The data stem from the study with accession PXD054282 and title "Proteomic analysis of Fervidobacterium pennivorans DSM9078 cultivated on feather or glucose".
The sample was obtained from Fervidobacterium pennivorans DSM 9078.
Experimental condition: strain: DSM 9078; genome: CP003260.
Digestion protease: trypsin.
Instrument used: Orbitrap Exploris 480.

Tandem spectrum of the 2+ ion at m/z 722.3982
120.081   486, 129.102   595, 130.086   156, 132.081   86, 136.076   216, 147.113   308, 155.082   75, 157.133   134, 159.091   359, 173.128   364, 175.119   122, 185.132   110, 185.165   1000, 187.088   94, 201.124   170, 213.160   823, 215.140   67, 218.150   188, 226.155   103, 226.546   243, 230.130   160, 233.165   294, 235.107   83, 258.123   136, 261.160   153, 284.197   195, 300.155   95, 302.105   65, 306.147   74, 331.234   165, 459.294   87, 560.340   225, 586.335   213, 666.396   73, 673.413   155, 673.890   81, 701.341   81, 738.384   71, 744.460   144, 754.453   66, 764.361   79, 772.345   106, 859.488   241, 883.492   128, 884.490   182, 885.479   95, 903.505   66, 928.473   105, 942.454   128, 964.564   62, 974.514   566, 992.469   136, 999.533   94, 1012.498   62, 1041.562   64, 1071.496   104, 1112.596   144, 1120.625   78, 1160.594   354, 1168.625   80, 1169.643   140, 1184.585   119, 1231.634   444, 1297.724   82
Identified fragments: y1 147.113, y3 331.234, y4 459.294, y5 560.340, y7 744.460, y8 859.488, y9 974.514, y10 1160.594, y11 1231.634, b2 213.160, b3 284.197, b11 1184.585, y1-H2O 129.102, y1-NH3 130.086, a2 185.165, int LT 215.140, int AW-CO 230.130, int AW 258.123, int DAL 300.155, imm(W) 159.091
Candidate: VLAWDDALTQALK
Estimated confidence: 0.99
Formula: C66H106N16O20
Calculated mass: 1442.7769 Da
Mass error: +3.4 ppm
Backbone bonds with an ion: 10 of 12
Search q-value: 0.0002
Organism: Fervidobacterium pennivorans
Measured neutral mass: 1442.782 Da
Residues whose order the peaks leave open: V1-L2, A7-L8